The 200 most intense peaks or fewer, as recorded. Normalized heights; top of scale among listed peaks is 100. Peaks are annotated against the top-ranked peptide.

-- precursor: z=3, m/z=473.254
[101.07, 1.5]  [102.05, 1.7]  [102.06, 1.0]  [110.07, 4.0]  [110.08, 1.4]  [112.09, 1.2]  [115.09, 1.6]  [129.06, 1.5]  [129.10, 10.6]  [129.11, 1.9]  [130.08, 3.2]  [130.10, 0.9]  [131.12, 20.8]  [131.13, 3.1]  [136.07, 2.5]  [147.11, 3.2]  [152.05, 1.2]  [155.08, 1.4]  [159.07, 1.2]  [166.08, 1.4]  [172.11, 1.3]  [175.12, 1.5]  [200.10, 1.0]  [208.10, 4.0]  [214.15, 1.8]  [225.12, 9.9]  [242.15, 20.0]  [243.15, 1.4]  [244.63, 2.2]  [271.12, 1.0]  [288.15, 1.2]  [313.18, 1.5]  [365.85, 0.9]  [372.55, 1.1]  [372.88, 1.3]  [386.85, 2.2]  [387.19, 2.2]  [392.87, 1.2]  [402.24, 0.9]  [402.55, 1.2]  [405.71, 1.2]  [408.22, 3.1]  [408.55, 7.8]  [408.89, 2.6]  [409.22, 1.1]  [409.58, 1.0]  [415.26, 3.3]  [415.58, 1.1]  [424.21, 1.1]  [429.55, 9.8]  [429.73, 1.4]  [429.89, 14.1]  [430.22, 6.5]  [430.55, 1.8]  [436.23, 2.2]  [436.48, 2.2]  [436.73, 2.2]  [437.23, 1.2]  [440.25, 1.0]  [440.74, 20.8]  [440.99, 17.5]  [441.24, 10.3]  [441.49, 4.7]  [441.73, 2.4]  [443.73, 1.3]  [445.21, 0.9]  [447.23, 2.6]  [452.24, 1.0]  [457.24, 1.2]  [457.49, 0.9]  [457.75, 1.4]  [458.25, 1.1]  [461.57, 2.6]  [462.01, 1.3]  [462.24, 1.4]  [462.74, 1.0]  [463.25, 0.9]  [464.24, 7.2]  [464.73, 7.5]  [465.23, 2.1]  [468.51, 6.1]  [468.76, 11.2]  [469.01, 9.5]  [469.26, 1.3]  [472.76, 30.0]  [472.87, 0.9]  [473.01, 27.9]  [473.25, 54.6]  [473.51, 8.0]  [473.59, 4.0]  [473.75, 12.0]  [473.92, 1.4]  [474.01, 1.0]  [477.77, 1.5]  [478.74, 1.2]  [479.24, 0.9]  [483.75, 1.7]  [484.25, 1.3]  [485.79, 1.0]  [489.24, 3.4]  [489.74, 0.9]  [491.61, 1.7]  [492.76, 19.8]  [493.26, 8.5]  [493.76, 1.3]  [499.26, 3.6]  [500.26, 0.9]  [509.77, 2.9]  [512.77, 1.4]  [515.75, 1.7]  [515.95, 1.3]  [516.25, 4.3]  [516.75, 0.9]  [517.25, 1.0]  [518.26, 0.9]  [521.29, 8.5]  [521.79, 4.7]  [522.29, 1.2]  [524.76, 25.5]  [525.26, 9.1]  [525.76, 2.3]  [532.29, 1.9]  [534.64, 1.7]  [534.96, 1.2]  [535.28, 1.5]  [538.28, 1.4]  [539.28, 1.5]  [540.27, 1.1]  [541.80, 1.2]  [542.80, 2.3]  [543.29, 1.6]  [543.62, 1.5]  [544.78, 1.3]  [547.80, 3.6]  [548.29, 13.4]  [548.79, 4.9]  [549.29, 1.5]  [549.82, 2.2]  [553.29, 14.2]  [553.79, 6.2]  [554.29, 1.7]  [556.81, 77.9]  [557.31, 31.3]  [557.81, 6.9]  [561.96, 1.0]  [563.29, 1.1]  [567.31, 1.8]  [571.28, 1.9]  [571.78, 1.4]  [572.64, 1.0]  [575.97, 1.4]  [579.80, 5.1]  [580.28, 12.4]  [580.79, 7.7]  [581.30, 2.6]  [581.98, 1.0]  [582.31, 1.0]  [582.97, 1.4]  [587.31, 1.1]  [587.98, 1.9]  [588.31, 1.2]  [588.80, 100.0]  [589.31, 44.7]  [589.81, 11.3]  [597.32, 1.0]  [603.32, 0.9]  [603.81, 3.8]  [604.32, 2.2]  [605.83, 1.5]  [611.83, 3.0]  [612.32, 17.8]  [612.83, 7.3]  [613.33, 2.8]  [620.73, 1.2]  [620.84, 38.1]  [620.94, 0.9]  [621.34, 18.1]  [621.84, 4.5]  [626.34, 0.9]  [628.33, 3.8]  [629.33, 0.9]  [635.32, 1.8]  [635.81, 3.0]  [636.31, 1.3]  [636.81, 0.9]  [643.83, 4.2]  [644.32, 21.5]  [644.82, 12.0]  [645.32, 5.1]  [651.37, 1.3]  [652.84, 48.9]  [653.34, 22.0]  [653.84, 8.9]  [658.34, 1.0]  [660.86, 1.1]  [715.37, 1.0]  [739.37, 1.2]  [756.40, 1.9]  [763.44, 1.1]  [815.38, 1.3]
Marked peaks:
101.07 → imm Q
110.07 → imm H
112.09 → imm R-NH3
130.08 → y1-NH3
147.11 → y1
214.15 → a2
225.12 → b2-NH3
242.15 → b2
313.18 → b3
392.87 → y10 3+
436.23 → y7 2+
436.73 → y7 2+ iso1
462.24 → int ASFR
473.25 → parent 3+
473.59 → parent 3+ iso1
473.92 → parent 3+ iso2
477.77 → y8-CH4SO 2+
509.77 → y8 2+
521.29 → y4
522.29 → y4 iso1
544.78 → y9-NH3 2+
553.29 → y9 2+
553.79 → y9 2+ iso1
554.29 → y9 2+ iso2
556.81 → y10-CH4SO 2+
557.31 → y10-CH4SO 2+ iso1
557.81 → y10-CH4SO 2+ iso2
579.80 → y10-H2O 2+
580.28 → y10-NH3 2+
580.79 → y10-NH3 2+ iso1
588.80 → y10 2+
589.31 → y10 2+ iso1
589.81 → y10 2+ iso2
620.84 → y11-CH4SO 2+
621.34 → y11-CH4SO 2+ iso1
621.84 → y11-CH4SO 2+ iso2
643.83 → y11-H2O 2+
644.32 → y11-NH3 2+
644.82 → y11-NH3 2+ iso1
651.37 → y6-CH4SO
652.84 → y11 2+
653.34 → y11 2+ iso1
653.84 → y11 2+ iso2
658.34 → y5
715.37 → y6
Ranking: {"IQASFRGHM(ox)ARK": 0.99}
Mods: oxidation on M9; Monoisotopic mass: 1416.7408 Da; Explained intensity: 53%; Bond coverage: 9 of 11; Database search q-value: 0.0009; Species: Homo sapiens; Precursor neutral mass: 1416.740 Da

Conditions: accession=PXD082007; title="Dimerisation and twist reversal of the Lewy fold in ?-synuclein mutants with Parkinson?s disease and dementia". Biological source: Homo sapiens. Enzyme used for proteolysis: trypsin. The technique used to fragment the peptides was HCD.